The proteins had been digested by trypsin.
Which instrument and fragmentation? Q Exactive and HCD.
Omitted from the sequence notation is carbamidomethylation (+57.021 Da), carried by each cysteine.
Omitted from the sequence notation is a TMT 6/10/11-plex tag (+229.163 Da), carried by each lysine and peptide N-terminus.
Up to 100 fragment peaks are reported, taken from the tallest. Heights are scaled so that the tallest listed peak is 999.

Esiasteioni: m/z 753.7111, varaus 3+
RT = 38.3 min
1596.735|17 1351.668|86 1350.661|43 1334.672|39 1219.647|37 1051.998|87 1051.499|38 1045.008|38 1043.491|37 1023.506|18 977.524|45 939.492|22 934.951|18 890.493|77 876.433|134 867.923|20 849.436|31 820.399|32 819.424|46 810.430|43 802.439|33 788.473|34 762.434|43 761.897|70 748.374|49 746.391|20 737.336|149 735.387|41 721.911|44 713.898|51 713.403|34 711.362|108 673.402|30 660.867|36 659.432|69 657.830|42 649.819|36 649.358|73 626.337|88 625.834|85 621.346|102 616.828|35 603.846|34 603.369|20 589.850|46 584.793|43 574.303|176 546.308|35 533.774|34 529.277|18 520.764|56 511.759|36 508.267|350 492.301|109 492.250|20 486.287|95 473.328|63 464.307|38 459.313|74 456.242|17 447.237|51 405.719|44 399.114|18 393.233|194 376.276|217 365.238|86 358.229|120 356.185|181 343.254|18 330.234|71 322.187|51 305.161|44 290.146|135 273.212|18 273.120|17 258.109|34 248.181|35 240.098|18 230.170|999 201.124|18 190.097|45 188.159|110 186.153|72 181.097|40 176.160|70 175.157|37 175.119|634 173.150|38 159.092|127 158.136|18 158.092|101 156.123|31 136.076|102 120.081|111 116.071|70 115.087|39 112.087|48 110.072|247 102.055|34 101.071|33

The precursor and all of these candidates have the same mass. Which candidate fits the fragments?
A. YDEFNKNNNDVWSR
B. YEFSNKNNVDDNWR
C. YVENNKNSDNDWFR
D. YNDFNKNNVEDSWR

C, i.e. YVENNKNSDNDWFR. The b and y ion matches total 4 for A, 2 for B, 13 for C and 3 for D.

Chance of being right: 99%
Fragment assignments:
m/z 230.170: tag ion
m/z 175.119: y(1)
m/z 508.267: y(3)
m/z 393.233: b(1)
m/z 737.336: y(5)
m/z 876.433: b(11)^2
m/z 159.092: immonium W
m/z 120.081: immonium F
m/z 492.301: b(2)
m/z 621.346: b(3)
m/z 136.076: immonium Y
m/z 158.092: y(1)-NH3
m/z 365.238: a(1)
m/z 761.897: b(9)^2
m/z 322.187: y(2)
m/z 112.087: immonium R-NH3
m/z 305.161: y(2)-NH3
m/z 735.387: b(4)
m/z 464.307: a(2)
m/z 660.867: b(7)^2
m/z 102.055: immonium E
m/z 603.846: b(6)^2
m/z 849.436: b(5)
m/z 867.923: b(11)-NH3^2